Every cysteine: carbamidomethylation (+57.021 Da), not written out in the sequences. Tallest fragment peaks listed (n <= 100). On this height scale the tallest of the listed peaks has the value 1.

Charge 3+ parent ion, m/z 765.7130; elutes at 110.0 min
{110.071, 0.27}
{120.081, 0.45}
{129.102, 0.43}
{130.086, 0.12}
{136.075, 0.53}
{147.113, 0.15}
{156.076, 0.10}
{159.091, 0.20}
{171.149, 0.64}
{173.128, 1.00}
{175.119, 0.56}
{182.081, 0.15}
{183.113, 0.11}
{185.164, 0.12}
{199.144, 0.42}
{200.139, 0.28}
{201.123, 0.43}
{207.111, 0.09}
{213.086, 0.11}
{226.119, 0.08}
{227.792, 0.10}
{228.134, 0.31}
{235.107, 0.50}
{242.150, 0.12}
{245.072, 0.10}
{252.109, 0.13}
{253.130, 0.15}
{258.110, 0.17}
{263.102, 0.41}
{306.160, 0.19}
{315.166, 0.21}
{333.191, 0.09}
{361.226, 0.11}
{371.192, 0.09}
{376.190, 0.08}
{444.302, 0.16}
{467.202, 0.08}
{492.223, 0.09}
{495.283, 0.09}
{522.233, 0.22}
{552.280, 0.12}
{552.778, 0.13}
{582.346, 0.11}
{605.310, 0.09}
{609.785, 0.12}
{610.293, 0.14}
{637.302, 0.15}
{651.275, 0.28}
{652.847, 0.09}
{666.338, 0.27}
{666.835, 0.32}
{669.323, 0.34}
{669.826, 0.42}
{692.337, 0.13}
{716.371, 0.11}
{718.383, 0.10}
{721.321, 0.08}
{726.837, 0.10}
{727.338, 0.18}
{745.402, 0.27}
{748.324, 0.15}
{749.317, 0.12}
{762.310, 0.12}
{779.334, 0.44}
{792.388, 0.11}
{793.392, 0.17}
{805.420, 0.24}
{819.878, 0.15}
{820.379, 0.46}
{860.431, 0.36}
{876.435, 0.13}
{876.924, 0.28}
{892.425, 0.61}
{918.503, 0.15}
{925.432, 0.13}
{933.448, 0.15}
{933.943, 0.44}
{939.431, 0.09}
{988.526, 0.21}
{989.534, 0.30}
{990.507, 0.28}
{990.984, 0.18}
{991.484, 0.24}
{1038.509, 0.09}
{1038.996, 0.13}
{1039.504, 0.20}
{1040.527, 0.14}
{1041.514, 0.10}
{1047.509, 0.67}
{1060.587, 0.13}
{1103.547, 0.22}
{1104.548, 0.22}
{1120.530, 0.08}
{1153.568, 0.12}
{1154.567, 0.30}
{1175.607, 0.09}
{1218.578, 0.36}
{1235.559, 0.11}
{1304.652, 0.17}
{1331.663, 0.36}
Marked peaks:
175.119: y1+
306.160: y2+
522.233: y4+
651.275: y5+
779.334: y6+
892.425: y7+
991.484: y8+
1120.530: y9+
1235.559: y10+
1104.548: y19++
201.123: b2+
692.337: b6+
805.420: b7+
918.503: b8+
989.534: b9+
1060.587: b10+
1175.607: b11+
1304.652: b12+
762.310: y6-NH3+
793.392: y14-H2O++
1038.996: y18-H2O++
1039.504: y18-NH3++
183.113: b2-H2O+
173.128: a2+
258.110: internal AAD
371.192: internal QEI
492.223: internal PHQE
718.383: internal PHQEIL
110.071: imm H
Likeliest peptide: SLPHQEILAADEVLQESEMR (very high)
Modified residues: none; Molecular formula: C97H159N27O35S; Backbone bonds with an ion: 15 of 19; Measured neutral mass: 2294.117 Da
Another precursor seems to contribute: VVLDDKDYFLFR (2+, m/z 765.40): b2+ 199.144, y5+ 745.402, y6+ 860.431, y7+ 988.526, y8+ 1103.547, y9+ 1218.578, y10+ 1331.663

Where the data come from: The sample was sourced from Mus musculus. Proteolysis was carried out with trypsin. Spectra were recorded on Orbitrap Exploris 480 using HCD fragmentation.